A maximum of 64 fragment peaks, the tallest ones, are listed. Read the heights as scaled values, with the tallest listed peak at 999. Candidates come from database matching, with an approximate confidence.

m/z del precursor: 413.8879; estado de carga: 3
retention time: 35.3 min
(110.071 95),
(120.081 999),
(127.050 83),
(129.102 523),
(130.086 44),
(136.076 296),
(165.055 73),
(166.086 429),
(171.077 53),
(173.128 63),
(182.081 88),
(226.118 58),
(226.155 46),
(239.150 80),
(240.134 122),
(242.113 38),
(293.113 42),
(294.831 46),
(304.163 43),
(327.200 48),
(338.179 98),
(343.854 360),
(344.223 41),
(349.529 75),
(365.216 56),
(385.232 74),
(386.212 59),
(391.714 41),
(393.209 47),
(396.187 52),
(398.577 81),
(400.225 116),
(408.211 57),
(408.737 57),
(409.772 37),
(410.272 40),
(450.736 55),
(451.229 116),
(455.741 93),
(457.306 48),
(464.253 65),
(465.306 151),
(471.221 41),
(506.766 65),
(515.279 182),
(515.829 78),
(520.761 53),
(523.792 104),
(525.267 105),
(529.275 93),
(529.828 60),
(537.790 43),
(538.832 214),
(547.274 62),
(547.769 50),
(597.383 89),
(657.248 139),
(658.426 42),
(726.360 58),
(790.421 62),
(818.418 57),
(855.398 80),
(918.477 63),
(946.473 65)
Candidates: {"KQKEERQFF": "99%"}
Mods: none
Formula: C56H86N16O16
Theoretical neutral mass: 1238.6408 Da
Precursor error: +0.9 ppm
Share of listed intensity explained: 35%
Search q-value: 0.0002
Protein: Optineurin (OPTN, Q96CV9)
Position in protein: 78-86
Species: Homo sapiens
Precursor neutral mass: 1238.642 Da
Residues the ladder does not order: K1-K3, E5-R6
Interpreted peaks:
(110.071 95) (unknown),
(120.081 999) (b2-H2O++),
(127.050 83) (unknown),
(129.102 523) (unknown),
(130.086 44) (unknown),
(136.076 296) (unknown),
(165.055 73) (unknown),
(166.086 429) (y1),
(171.077 53) (unknown),
(173.128 63) (unknown),
(182.081 88) (unknown),
(226.118 58) (unknown),
(226.155 46) (unknown),
(239.150 80) (b2-H2O),
(240.134 122) (b2-NH3),
(242.113 38) (unknown),
(293.113 42) (unknown),
(294.831 46) (unknown),
(304.163 43) (unknown),
(327.200 48) (unknown),
(338.179 98) (unknown),
(343.854 360) (unknown),
(344.223 41) (unknown),
(349.529 75) (unknown),
(365.216 56) (unknown),
(385.232 74) (unknown),
(386.212 59) (unknown),
(391.714 41) (b6-NH3++),
(393.209 47) (unknown),
(396.187 52) (unknown),
(398.577 81) (unknown),
(400.225 116) (b6++),
(408.211 57) (parent-NH3+++),
(408.737 57) (unknown),
(409.772 37) (unknown),
(410.272 40) (unknown),
(450.736 55) (unknown),
(451.229 116) (unknown),
(455.741 93) (b7-NH3++),
(457.306 48) (unknown),
(464.253 65) (b7++),
(465.306 151) (unknown),
(471.221 41) (unknown),
(506.766 65) (unknown),
(515.279 182) (unknown),
(515.829 78) (unknown),
(520.761 53) (unknown),
(523.792 104) (unknown),
(525.267 105) (unknown),
(529.275 93) (b8-NH3++),
(529.828 60) (unknown),
(537.790 43) (b8++),
(538.832 214) (unknown),
(547.274 62) (y8-H2O++),
(547.769 50) (y8-NH3++),
(597.383 89) (unknown),
(657.248 139) (unknown),
(658.426 42) (unknown),
(726.360 58) (y5),
(790.421 62) (unknown),
(818.418 57) (unknown),
(855.398 80) (y6),
(918.477 63) (unknown),
(946.473 65) (unknown)

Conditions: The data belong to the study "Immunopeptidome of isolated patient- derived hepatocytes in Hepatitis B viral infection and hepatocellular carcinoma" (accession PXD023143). The sample originates from Homo sapiens. Sample details: extract: HLA-I bound peptides (immunoprecipitation). Prep note: protease digestion skipped. Instrument = Orbitrap Fusion Lumos; fragmentation = HCD.